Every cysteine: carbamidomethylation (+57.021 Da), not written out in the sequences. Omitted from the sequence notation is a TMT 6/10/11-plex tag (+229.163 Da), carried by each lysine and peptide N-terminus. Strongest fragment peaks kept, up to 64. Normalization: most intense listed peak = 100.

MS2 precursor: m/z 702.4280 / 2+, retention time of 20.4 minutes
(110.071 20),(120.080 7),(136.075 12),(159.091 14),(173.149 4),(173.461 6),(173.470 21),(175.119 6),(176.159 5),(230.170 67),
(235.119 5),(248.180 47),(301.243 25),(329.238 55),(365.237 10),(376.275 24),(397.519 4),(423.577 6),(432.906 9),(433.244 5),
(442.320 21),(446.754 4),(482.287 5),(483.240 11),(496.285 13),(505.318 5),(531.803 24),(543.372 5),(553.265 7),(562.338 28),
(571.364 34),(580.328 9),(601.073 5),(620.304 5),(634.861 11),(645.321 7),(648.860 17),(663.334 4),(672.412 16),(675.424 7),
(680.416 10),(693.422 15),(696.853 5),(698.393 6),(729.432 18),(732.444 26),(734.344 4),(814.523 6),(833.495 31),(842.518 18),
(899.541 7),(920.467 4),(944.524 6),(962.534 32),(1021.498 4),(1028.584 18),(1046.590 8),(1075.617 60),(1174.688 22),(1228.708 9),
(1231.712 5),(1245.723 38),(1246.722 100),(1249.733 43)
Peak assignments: 376.28 -> y1+, 505.32 -> y2+, 562.34 -> y3+, 675.42 -> y4+, 732.44 -> y5+, 833.50 -> y6+, 962.53 -> y7+, 1075.62 -> y8+, 329.24 -> b1+, 442.32 -> b2+, 571.36 -> b3+, 672.41 -> b4+, 729.43 -> b5+, 842.52 -> b6+, 899.54 -> b7+, 1028.58 -> b8+, 944.52 -> y7-H2O+, 301.24 -> a1+, 543.37 -> a3+, 814.52 -> a6+, 693.42 -> parent-H2O++, 230.17 -> cleaved tag
Assignment: VIETGLGEK - 99%
Modifications: only the fixed ones
Formula: C57[13C]8H112N12[15N]2O19
Theoretical neutral mass: 1402.8437 Da
Error: -1.6 ppm
Backbone bonds with an ion: 8 of 8
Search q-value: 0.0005
Source protein: Delta(24(24(1)))-sterol reductase (CTHT_0066940, G0SGN2)

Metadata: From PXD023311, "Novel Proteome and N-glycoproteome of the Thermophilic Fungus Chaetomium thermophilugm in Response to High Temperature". The specimen is from Thermochaetoides thermophila. Recorded for this sample: strain: CGMCC 3.17990; material: mycelium; medium: CCM medium; time: 3 days growth; temperature: 30, 50 and 55 °C mixed in one TMT set; fraction: 16. The enzyme used for digestion was trypsin. Instrument: Q Exactive Plus, HCD.